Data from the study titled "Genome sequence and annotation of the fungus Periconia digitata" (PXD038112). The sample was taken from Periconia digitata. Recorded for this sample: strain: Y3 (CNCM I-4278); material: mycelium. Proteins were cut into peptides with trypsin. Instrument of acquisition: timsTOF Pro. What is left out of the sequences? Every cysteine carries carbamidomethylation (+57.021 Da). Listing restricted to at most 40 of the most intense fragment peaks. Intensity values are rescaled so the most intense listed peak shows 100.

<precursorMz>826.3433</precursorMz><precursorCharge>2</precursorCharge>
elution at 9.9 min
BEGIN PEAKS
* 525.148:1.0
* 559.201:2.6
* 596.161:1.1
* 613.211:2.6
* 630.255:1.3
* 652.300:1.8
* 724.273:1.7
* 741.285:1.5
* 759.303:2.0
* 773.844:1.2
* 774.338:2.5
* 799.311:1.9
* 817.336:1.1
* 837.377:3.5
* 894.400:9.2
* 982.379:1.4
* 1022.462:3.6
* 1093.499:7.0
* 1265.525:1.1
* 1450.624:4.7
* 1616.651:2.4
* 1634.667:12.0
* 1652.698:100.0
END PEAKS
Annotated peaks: 652.300 -> y(5), 837.377 -> y(7) +GQ, 894.400 -> y(8) +G, 1022.462 -> y(9) +Q, 1093.499 -> y(10) +A, 1450.624 -> y(14), 559.201 -> b(6), 630.255 -> b(7) +A, 773.844 -> y(15)-H2O 2+, 613.211 -> b(7)-NH3, 741.285 -> b(8)-NH3, 982.379 -> b(11)-H2O, 817.336 -> parent-H2O 2+
Interpretation: SNDGNAAQGGQSDFQR
Posterior probability: 0.90
Mods: none
Explained intensity: 25%
Bond coverage: 6 of 15
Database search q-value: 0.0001
Protein's organism: Periconia digitata
Precursor neutral mass: 1650.672 Da
Termini: one end was not made by the enzyme
Stretches of unproven order: S1-N2, D3-A6, G10-Q11, S12-R16